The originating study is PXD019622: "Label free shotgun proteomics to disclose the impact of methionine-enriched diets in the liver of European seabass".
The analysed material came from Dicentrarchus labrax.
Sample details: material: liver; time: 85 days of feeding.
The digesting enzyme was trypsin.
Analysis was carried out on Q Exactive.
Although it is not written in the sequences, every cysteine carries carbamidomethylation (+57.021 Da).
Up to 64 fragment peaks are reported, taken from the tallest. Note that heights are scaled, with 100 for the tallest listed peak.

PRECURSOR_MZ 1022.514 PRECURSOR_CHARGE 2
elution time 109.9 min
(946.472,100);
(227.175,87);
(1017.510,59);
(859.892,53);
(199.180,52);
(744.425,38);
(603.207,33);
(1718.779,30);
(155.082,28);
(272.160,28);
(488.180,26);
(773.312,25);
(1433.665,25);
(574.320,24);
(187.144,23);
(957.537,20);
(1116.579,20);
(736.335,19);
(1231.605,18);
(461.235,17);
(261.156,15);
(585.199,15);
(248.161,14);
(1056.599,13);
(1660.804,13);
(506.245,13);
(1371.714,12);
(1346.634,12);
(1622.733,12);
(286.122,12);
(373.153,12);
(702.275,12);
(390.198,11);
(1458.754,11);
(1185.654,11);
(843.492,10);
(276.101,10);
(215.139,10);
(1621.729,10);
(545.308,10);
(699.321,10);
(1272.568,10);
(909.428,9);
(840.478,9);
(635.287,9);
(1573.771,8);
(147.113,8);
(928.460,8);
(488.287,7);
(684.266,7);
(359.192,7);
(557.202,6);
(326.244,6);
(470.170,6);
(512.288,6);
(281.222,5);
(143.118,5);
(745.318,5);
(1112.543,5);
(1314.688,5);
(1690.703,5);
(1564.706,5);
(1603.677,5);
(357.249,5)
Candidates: {"ILVPGMSDDVAPLTEEETK": 0.99}
Elemental formula: C88H146N20O33S; Explained intensity: 65%; From protein: Cytosolic non-specific dipeptidase (cndp2, A0A8C4GQR2); Residues: 277-295; Protein's organism: Dicentrarchus labrax; Neutral mass: 2043.013 Da; Residues whose order the peaks leave open: P12-L13
Matched peaks:
147.113  y1+
155.082  int. PG
187.144  int. LT-CO
199.180  a2+
215.139  int. LT
227.175  b2+
248.161  y2+
276.101  int. GMS
286.122  int. PGM
326.244  b3+
359.192  y3-H2O+
373.153  int. PGMS
488.180  int. PGMSD
506.245  y4+
603.207  int. PGMSDD
635.287  y5+
699.321  int. PLTEEE
736.335  y6+
859.892  y16++
909.428  y17++
946.472  y8+
1017.510  y9+
1116.579  y10+
1231.605  y11+
1346.634  y12+
1433.665  y13+
1564.706  y14+
1621.729  y15+
1622.733  y15+ isotope
1718.779  y16+